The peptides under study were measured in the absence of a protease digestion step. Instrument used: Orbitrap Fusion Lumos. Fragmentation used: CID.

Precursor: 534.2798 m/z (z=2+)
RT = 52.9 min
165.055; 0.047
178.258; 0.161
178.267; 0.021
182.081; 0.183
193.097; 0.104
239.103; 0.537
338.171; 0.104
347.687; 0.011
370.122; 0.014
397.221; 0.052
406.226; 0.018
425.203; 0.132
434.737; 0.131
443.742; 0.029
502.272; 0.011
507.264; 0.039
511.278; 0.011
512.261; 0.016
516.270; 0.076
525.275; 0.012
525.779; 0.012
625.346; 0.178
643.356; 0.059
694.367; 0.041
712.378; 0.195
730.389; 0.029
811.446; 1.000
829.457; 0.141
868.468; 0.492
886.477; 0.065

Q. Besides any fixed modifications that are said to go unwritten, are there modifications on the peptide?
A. No.

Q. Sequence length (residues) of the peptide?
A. 9 residues.

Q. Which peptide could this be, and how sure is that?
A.
#1 EPRFISVGY (0.99)

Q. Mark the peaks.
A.
mz,ion
182.081,y1
239.103,y2
338.171,y3
425.203,y4
643.356,b5
730.389,b6
829.457,b7
886.477,b8
443.742,b8++
512.261,b4-H2O
625.346,b5-H2O
712.378,b6-H2O
811.446,b7-H2O
406.226,b7-H2O++
868.468,b8-H2O
434.737,b8-H2O++
525.275,parent-H2O++
525.779,parent-H2O++ isotope

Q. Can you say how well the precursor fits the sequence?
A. Calculated m/z: 534.2796; error: +0.3 ppm.

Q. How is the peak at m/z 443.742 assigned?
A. mz=443.742; ion=b8++; description=the first 8 residues (EPRFISVG), charge 2+

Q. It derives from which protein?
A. HLA class I histocompatibility antigen, B alpha chain (HLA-B, P01889), residues 43 to 51; the same sequence is also encoded elsewhere (other genes: 3).

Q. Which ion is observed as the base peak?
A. Assignment for m/z 811.446: b7-H2O, i.e. the first 7 residues (EPRFISV), charge 1+ after loss of water.